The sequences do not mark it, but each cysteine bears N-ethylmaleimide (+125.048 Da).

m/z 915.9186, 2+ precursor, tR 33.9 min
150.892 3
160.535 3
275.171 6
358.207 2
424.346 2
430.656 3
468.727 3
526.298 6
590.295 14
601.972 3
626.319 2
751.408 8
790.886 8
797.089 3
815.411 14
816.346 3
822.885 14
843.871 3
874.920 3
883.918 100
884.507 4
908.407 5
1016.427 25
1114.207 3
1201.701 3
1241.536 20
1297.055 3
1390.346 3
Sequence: ADSARGEEAEPGAPAM[+15.9949]GAK
Confidence: fairly confident
Elemental formula: C73H119N23O30S; Theoretical neutral mass: 1829.8214 Da; Error: +0.7 ppm; Intensity explained: 82%; Bond coverage: 5 of 18; Measured neutral mass: 1829.823 Da; Order not shown by the fragments: A1-D2, S3-E8, A9-E10, P11-A13, P14-M16, G17-K19
Peak identities: 275.171 (y3), 590.295 (y6), 815.411 (y9), 822.885 (y17++), 816.346 (b8), 1016.427 (b10), 1241.536 (b13), 358.207 (y4-CH4SO), 526.298 (y6-CH4SO), 751.408 (y9-CH4SO), 790.886 (y17-CH4SO++), 883.918 (parent-CH4SO++)

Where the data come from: Species sampled: Drosophila melanogaster. The sample was digested using trypsin. Measured on Q Exactive Plus (HCD).